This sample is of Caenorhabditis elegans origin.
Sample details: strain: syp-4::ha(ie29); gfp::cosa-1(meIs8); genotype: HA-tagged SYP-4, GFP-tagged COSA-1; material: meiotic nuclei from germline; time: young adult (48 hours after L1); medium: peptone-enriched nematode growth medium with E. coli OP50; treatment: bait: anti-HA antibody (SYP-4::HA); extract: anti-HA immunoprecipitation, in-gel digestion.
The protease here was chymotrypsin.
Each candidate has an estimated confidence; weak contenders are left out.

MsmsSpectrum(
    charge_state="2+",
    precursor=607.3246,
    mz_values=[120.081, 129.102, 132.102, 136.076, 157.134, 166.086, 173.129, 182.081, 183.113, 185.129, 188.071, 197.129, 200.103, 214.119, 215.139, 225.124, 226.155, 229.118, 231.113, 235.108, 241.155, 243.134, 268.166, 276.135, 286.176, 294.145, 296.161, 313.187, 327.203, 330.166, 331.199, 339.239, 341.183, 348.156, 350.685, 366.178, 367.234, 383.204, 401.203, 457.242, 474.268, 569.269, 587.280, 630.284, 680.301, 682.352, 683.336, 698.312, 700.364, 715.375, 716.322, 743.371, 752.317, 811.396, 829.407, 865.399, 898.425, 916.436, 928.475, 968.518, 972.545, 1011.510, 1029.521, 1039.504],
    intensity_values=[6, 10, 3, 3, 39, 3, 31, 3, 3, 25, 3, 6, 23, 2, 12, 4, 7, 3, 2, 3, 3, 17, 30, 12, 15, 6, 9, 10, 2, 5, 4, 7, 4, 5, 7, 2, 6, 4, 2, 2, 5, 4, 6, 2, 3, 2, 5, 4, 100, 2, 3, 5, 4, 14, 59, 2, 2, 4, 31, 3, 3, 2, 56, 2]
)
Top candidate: AITVEPERGEL, 0.99
Mods: none
Elemental formula: C52H88N14O19
Calculated monoisotopic mass: 1212.6350 Da
Error: -0.3 ppm
Bond coverage: 6 of 10
Source protein: Ribosome biogenesis protein BOP1 homolog (Y48B6A.1, Q9U2A9)
Position in protein: 349-359
Species: Caenorhabditis elegans
Order not fixed by the main ion series: A1-I2, P6-E7, R8-E10
Ions assigned: 132.102 [y1+]; 157.134 [a2+]; 185.129 [b2+]; 197.129 [internal IT-H2O]; 215.139 [internal IT]; 229.118 [internal VE]; 243.134 [y2-H2O+]; 268.166 [b3-H2O+]; 286.176 [b3+]; 330.166 [internal TVE]; 350.685 [y6++]; 367.234 [b4-H2O+]; 383.204 [internal PER]; 457.242 [y4-NH3+]; 474.268 [y4+]; 569.269 [internal PERGE]; 682.352 [y6-H2O+]; 683.336 [y6-NH3+]; 700.364 [y6+]; 811.396 [y7-H2O+]; 829.407 [y7+]; 928.475 [y8+]; 1011.510 [y9-H2O+]; 1029.521 [y9+]